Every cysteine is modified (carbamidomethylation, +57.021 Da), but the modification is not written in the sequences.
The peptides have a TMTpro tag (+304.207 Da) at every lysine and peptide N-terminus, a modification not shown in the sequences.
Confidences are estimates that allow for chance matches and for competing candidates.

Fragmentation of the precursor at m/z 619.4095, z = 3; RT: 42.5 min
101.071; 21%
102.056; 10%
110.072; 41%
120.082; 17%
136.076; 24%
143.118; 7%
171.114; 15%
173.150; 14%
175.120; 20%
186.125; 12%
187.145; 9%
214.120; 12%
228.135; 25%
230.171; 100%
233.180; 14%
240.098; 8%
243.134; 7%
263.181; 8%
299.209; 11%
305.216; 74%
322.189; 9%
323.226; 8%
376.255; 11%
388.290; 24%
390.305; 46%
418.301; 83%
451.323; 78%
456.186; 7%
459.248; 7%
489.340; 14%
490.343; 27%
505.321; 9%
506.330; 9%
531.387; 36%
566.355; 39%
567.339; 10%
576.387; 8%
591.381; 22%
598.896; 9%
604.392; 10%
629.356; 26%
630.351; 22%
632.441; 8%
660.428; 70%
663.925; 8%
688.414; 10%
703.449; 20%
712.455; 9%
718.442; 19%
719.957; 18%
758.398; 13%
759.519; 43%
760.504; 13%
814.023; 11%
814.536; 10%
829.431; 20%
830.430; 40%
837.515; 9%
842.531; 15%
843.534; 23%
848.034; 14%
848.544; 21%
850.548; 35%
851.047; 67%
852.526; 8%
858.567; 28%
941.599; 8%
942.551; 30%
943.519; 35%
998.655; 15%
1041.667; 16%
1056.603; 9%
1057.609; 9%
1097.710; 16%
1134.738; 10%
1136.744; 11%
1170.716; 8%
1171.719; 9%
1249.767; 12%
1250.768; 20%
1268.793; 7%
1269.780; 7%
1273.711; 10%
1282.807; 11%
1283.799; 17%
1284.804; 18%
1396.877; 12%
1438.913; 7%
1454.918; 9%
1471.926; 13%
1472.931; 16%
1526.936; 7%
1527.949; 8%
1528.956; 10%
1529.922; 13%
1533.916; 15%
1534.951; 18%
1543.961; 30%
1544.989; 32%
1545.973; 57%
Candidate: ILEVVKDK, secure
Mods: only the fixed ones; Elemental formula: C67[13C]21H153N13[15N]6O22; Calculated monoisotopic mass: 1855.1964 Da; Precursor error: +5.5 ppm; Bond coverage: 7 of 7; Protein match: Cytochrome c oxidase subunit 5A, mitochondrial (Cox5a, P12787); Residues: 104-111; Neutral mass: 1855.207 Da; Order taken from the database: none
Ion assignments: 418.301 b1 | 451.323 y1 | 305.216 intact tag | 660.428 b3 | 390.305 a1 | 566.355 y2 | 531.387 b2 | 858.567 b5 | 703.449 b7 2+ | 719.957 y7 2+ | 1097.710 y4 | 998.655 y3 | 102.056 Imm-E | 598.896 y5 2+ | 632.441 a3 | 1438.913 y7

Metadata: Sample: Mus musculus. The digesting enzyme was trypsin. What were the spectra measured on? Orbitrap Fusion Lumos.